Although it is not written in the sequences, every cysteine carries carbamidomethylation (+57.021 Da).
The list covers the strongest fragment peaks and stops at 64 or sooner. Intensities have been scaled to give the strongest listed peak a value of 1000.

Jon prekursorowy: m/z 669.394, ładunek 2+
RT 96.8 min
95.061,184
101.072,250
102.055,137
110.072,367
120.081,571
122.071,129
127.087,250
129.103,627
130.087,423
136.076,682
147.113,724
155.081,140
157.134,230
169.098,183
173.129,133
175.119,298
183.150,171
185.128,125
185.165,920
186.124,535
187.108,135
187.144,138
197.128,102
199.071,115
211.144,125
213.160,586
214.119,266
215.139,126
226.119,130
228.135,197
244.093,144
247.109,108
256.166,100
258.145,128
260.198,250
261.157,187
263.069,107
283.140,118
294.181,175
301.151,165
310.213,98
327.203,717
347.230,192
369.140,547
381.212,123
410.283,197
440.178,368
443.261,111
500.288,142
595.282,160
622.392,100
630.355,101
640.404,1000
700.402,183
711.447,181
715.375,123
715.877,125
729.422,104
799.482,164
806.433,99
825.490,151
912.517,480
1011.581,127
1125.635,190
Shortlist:
- VINVSNAPPVSLK - near certain
Elemental formula: C60H104N16O18; Theoretical neutral mass: 1336.7715 Da; Matched intensity: 45%; Bonds covered: 9 of 12; Observed mass: 1336.773 Da
Matched peaks:
129.103 y1-H2O
130.087 y1-NH3
147.113 y1
185.165 a2
213.160 b2
260.198 y2
283.140 internal NAP
294.181 internal PPV
301.151 internal NVS
327.203 b3
347.230 y3
381.212 internal PPVS
622.392 y6-H2O
640.404 y6
711.447 y7
825.490 y8
912.517 y9
1011.581 y10
1125.635 y11

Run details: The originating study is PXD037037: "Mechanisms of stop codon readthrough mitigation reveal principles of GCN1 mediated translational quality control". Species listed for the study: Caenorhabditis elegans and Homo sapiens. The peptides come from proteins digested with trypsin. Instrument: Q Exactive HF (fragmentation by HCD).